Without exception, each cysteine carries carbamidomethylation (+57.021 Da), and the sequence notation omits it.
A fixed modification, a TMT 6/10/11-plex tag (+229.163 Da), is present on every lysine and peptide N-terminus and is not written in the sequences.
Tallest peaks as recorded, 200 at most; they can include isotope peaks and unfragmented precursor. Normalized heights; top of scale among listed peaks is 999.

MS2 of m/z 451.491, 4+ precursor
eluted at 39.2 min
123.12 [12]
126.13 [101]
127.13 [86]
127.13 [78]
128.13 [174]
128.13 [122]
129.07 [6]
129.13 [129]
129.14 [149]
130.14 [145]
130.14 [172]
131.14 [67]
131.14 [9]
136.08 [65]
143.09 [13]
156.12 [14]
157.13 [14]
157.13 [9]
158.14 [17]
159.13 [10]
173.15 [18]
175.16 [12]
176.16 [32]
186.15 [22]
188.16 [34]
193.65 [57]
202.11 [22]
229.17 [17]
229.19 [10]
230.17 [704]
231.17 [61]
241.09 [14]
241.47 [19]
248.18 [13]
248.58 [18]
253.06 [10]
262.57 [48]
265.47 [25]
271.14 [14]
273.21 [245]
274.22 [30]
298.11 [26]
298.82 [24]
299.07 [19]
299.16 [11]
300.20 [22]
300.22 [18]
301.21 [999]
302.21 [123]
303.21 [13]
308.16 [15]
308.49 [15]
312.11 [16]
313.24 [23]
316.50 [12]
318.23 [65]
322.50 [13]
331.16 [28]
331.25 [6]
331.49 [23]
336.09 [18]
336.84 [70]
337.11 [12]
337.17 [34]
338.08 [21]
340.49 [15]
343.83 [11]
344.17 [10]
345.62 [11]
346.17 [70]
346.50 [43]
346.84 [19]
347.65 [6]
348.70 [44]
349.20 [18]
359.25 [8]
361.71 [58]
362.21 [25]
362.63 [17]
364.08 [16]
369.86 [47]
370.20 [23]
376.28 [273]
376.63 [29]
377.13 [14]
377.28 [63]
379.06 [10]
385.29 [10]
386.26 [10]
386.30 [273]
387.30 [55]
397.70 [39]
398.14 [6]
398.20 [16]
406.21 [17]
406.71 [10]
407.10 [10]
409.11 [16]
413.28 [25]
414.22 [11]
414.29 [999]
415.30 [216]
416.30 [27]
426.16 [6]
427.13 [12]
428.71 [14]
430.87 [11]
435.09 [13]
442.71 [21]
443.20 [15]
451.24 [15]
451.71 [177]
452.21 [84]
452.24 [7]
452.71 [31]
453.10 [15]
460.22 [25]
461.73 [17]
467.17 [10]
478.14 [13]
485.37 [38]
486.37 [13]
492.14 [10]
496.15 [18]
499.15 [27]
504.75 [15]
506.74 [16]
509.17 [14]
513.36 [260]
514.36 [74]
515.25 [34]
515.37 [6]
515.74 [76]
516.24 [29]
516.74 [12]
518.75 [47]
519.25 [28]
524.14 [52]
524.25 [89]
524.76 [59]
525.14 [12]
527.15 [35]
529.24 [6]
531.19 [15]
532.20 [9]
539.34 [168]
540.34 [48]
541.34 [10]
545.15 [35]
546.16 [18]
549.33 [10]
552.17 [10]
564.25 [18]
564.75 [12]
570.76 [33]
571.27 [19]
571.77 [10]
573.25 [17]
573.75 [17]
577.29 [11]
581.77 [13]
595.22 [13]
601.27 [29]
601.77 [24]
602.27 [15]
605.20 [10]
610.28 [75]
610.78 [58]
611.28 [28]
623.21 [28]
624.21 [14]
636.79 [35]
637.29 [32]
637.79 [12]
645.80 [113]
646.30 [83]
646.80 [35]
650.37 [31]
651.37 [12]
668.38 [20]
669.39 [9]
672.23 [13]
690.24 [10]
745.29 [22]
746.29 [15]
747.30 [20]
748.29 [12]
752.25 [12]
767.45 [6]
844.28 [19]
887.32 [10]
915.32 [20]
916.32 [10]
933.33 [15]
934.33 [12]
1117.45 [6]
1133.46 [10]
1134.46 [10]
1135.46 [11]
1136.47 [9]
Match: unknown
Precursor neutral mass: 1801.935 Da

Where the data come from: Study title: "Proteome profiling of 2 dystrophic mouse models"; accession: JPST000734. Organism(s): Mus musculus. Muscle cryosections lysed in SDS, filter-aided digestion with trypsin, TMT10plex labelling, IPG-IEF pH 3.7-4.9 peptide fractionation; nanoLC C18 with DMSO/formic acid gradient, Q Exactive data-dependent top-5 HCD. Conditions of this sample: strain: C57BL/6 background; material: tibialis anterior muscle; health: mixed: healthy and Duchenne muscular dystrophy models; time: 16 weeks of age; multiplexed genotypes: wild type, mdx, mdx52 (3 mice each); fraction: IEF fraction 45. Proteins were digested with trypsin. Spectra from Q Exactive, fragmentation method HCD.